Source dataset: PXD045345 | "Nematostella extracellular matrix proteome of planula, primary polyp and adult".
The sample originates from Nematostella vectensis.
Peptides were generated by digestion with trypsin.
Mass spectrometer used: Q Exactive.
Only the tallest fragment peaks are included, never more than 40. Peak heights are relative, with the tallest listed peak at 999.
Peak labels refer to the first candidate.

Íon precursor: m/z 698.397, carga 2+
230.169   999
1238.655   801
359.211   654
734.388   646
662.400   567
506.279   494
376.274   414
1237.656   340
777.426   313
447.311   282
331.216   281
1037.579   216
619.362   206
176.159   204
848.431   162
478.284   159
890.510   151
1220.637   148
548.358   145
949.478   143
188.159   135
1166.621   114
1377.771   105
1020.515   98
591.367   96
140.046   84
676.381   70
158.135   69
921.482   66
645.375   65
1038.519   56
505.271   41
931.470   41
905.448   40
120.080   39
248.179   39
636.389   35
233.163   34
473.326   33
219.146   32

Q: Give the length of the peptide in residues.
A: The peptide is 8 residues long.

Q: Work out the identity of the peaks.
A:
376.274  y(1) +K[TMT6plex]
447.311  y(2) +A
548.358  y(3) +T
662.400  y(4) +N
777.426  y(5) +D
890.510  y(6) +I
1037.579  y(7) +F
359.211  b(1) +[TMT6plex]-E
506.279  b(2) +F
619.362  b(3) +I
734.388  b(4) +D
848.431  b(5) +N
949.478  b(6) +T
1020.515  b(7) +A
645.375  y(4)-NH3
931.470  b(6)-H2O
331.216  a(1)
478.284  a(2)
591.367  a(3)
921.482  a(6)
120.080  imm F
230.169  tag ion

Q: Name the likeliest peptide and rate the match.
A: [TMT6plex]-EFIDNTAK[TMT6plex], probability 99%